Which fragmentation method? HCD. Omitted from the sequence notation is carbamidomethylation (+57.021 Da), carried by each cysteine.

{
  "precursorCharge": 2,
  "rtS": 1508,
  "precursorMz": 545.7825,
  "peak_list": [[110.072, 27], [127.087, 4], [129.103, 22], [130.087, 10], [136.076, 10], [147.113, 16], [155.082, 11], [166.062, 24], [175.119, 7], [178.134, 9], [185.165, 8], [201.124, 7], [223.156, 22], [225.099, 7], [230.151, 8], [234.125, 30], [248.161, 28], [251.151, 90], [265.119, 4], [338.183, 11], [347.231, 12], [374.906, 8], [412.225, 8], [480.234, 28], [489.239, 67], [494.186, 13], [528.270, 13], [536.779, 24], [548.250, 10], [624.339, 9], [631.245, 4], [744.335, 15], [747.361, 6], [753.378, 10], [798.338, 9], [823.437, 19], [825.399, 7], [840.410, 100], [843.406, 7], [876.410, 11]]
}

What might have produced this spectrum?
LHSENYVTK (confidence 0.99)

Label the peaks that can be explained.
840.410 [y7], 251.151 [b2], 489.239 [y8^2+], 248.161 [y2], 480.234 [y8-H2O^2+], 110.072 [immonium H], 536.779 [precursor-H2O^2+], 223.156 [a2], 129.103 [y1-H2O], 147.113 [y1], 744.335 [b6], 494.186 [internal-SENY], 347.231 [y3], 338.183 [b3], 136.076 [immonium Y], 753.378 [y6], 130.087 [y1-NH3], 624.339 [y5], 230.151 [y2-H2O], 843.406 [b7], 825.399 [b7-H2O], 201.124 [internal-VT], 225.099 [internal-HS]